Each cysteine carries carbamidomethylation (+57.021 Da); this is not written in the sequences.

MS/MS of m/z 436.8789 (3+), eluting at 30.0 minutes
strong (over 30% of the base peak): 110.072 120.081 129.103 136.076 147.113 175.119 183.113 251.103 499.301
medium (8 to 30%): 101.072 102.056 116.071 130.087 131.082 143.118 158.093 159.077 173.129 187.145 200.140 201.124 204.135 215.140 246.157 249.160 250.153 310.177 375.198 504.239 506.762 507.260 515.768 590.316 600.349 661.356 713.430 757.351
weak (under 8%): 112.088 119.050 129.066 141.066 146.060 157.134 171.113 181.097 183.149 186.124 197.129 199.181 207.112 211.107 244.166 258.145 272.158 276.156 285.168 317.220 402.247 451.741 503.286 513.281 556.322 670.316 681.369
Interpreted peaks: immonium Q 101.072 | immonium E 102.056 | immonium R-NH3 112.088 | immonium Y 136.076 | y1-NH3 158.093 | y1 175.119 | y2 246.157 | a2 251.103 | y3 375.198 | y7++ 451.741 | y4 504.239 | y8-H2O++ 506.762 | y8-NH3++ 507.260 | y8++ 515.768
Proposed sequence: DYQRELEEAR
Posterior probability: 99%
Modified residues: none | Cleavages seen: 6 of 9 | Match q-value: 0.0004 | From protein: Myosin-10 (MYH10, P35580) | Position in protein: 1656-1665 | Observed mass: 1307.615 Da | Order not fixed by the main ion series: D1-Y2, R4-L6

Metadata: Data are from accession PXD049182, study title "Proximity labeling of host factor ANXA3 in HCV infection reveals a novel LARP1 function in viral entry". Sample details: organism: Homo sapiens; hepatitis C virus; strain: Huh7.5; material: cell lysate streptavidin pull-down; extract: biotinylated proteins, streptavidin enrichment, in-gel trypsin digest. Protein digestion was performed with trypsin. Measured on Q Exactive (HCD).